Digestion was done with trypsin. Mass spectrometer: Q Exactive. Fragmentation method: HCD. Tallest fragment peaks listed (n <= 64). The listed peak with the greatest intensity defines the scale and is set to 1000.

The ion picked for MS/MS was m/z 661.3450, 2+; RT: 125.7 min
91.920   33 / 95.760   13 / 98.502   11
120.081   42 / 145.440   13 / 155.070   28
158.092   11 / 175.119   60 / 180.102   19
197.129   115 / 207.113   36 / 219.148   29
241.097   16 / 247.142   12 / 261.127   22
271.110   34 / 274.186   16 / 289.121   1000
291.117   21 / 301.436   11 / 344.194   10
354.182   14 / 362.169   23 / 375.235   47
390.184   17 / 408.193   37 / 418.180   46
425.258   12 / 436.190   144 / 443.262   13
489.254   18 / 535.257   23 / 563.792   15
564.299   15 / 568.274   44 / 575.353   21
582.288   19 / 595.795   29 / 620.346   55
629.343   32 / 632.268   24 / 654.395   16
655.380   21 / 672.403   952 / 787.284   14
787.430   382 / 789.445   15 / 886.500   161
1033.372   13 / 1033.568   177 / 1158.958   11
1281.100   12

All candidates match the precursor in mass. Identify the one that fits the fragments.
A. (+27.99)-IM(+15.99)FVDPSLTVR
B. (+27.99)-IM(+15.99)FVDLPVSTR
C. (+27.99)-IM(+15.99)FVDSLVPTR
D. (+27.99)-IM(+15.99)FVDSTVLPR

A

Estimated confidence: fairly confident, 85%
Peak annotations:
175.12  y1
274.19  y2
375.24  y3
575.35  y5
672.40  y6
787.43  y7
886.50  y8
1033.57  y9
289.12  b2
436.19  b3
535.26  b4
158.09  y1-NH3
654.40  y6-H2O
655.38  y6-NH3
582.29  y10-NH3^2
271.11  b2-H2O
418.18  b3-H2O
632.27  b5-H2O
261.13  a2
408.19  a3
629.34  parent-CH4SO^2
219.15  FV-CO internal
247.14  FV internal
362.17  FVD internal
120.08  immonium F